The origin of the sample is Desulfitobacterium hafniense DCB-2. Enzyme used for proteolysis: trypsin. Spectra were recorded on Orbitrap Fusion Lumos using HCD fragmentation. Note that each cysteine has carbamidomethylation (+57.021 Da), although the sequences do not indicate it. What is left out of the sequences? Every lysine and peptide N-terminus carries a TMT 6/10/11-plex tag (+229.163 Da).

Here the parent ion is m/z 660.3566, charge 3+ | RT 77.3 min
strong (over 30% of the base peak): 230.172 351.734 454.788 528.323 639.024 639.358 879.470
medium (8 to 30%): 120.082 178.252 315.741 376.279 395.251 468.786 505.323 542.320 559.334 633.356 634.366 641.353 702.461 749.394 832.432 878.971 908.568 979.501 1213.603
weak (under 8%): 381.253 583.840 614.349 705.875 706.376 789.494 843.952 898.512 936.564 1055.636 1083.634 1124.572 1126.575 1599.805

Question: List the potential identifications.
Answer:
1. KDSFFM(ox)DEEK (near certain)

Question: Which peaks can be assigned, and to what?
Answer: {"120.08": "Imm-F", "230.17": "cleaved tag", "351.73": "b2++", "376.28": "y1", "395.25": "b3++", "468.79": "b4++", "505.32": "y2", "542.32": "b5++", "634.37": "y3", "639.02": "precursor-CH4SO+++", "639.36": "precursor-CH4SO+++ isotope", "702.46": "b2", "749.39": "y4", "789.49": "b3", "832.43": "y5-CH4SO", "908.57": "a4", "936.56": "b4", "979.50": "y6-CH4SO", "1055.64": "a5", "1083.63": "b5", "1126.58": "y7-CH4SO", "1213.60": "y8-CH4SO"}

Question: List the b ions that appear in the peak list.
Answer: b2, b3, b4 and b5.